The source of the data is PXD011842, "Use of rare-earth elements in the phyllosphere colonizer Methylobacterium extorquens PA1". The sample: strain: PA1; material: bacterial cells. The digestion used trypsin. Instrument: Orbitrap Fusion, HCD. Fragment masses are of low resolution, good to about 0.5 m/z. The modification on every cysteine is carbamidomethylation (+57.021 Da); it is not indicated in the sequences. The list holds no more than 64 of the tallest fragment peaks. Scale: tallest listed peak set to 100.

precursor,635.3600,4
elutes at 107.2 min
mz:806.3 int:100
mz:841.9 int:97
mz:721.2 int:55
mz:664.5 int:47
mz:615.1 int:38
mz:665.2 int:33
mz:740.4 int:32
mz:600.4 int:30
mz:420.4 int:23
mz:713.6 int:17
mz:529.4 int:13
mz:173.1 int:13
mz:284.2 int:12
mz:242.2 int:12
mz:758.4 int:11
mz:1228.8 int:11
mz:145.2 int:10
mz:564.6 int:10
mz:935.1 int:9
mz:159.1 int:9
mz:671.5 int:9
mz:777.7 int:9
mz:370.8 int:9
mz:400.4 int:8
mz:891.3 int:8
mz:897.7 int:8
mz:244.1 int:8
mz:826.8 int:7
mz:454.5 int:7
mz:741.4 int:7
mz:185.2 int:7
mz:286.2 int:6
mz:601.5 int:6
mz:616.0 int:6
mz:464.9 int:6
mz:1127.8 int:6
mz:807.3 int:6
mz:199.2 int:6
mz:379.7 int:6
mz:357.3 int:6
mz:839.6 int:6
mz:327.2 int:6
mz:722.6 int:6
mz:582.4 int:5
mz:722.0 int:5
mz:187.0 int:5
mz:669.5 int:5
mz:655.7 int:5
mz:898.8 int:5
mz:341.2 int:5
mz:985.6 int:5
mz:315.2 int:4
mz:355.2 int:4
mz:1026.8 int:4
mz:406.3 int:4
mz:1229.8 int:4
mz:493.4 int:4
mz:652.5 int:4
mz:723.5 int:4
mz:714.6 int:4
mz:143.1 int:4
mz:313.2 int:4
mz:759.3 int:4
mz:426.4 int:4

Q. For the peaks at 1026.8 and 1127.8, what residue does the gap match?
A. The distance between the peaks is 101.0, which fits the residue mass of threonine (T), 101.0.

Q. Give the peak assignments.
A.
mz,ion
244.1,y2
400.4,y3
713.6,y6
357.3,y6(2+)
897.7,y8
1026.8,y9
1127.8,y10
564.6,y10(2+)
1228.8,y11
615.1,y11(2+)
664.5,y12(2+)
721.2,y13(2+)
777.7,y14(2+)
806.3,y15(2+)
841.9,y16(2+)
891.3,y17(2+)
173.1,b2
286.2,b3
671.5,b7
758.4,b8
985.6,b11
740.4,b8-H2O
839.6,b9-H2O
145.2,a2
529.4,y4 or b5
600.4,y5 or b6
714.6,y6 isotope
759.3,b8 isotope
898.8,y8 isotope
1229.8,y11 isotope

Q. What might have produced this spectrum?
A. TALQDAASVAGLLVTTEALIAERPK (prob. 0.99)

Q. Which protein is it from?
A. Chaperonin GroEL (groL, A0AAX3WAC8), residues 503 to 527.